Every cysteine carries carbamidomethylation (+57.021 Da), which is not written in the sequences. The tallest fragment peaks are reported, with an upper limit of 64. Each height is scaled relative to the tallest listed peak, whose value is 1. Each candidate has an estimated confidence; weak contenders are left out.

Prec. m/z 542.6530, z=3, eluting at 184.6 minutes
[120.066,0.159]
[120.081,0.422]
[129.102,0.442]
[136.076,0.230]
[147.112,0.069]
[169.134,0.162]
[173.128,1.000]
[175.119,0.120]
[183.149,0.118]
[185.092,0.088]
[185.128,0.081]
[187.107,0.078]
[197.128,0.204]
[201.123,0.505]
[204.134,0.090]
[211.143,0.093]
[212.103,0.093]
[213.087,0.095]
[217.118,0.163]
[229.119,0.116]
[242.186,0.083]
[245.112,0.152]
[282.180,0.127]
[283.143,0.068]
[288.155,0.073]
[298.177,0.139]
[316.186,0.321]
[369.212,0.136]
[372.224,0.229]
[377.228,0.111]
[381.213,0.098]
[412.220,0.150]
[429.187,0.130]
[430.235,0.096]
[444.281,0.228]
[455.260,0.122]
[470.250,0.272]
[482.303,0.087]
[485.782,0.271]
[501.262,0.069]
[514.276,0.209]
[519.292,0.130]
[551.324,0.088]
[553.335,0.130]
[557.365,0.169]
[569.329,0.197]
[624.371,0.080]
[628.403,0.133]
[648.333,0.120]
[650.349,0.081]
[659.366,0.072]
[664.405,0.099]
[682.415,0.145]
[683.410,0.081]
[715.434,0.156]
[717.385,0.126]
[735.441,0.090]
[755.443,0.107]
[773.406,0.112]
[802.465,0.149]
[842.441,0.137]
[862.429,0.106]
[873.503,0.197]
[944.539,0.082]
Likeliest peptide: TVSPLALAASSAIKPVT (99%)
Mods: none
Chemical formula: C73H128N18O23
Theoretical neutral mass: 1624.9400 Da
Mass error: -1.7 ppm
Explained intensity: 40%
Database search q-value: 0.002
Peak assignments:
[120.066,0.159] y1
[120.081,0.422] ?
[129.102,0.442] ?
[136.076,0.230] ?
[147.112,0.069] ?
[169.134,0.162] ?
[173.128,1.000] a2
[175.119,0.120] ?
[183.149,0.118] ?
[185.092,0.088] ?
[185.128,0.081] ?
[187.107,0.078] ?
[197.128,0.204] ?
[201.123,0.505] b2
[204.134,0.090] ?
[211.143,0.093] ?
[212.103,0.093] ?
[213.087,0.095] ?
[217.118,0.163] ?
[229.119,0.116] ?
[242.186,0.083] ?
[245.112,0.152] ?
[282.180,0.127] internal PLA
[283.143,0.068] ?
[288.155,0.073] b3
[298.177,0.139] y3-18
[316.186,0.321] y3
[369.212,0.136] internal SPLA
[372.224,0.229] ?
[377.228,0.111] ?
[381.213,0.098] ?
[412.220,0.150] ?
[429.187,0.130] ?
[430.235,0.096] ?
[444.281,0.228] y4
[455.260,0.122] ?
[470.250,0.272] ?
[482.303,0.087] ?
[485.782,0.271] ?
[501.262,0.069] ?
[514.276,0.209] ?
[519.292,0.130] ?
[551.324,0.088] ?
[553.335,0.130] ?
[557.365,0.169] y5
[569.329,0.197] b6
[624.371,0.080] ?
[628.403,0.133] y6
[648.333,0.120] ?
[650.349,0.081] ?
[659.366,0.072] ?
[664.405,0.099] b7-18
[682.415,0.145] b7
[683.410,0.081] ?
[715.434,0.156] y7
[717.385,0.126] ?
[735.441,0.090] b8-18
[755.443,0.107] ?
[773.406,0.112] ?
[802.465,0.149] y8
[842.441,0.137] ?
[862.429,0.106] ?
[873.503,0.197] y9
[944.539,0.082] y10

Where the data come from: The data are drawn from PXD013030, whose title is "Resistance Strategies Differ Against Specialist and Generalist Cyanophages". The sample: organism: Synechococcus; treatment: uninfected. Digestion of the proteins employed trypsin. The measurements used Q Exactive as the mass spectrometer and HCD for fragmentation.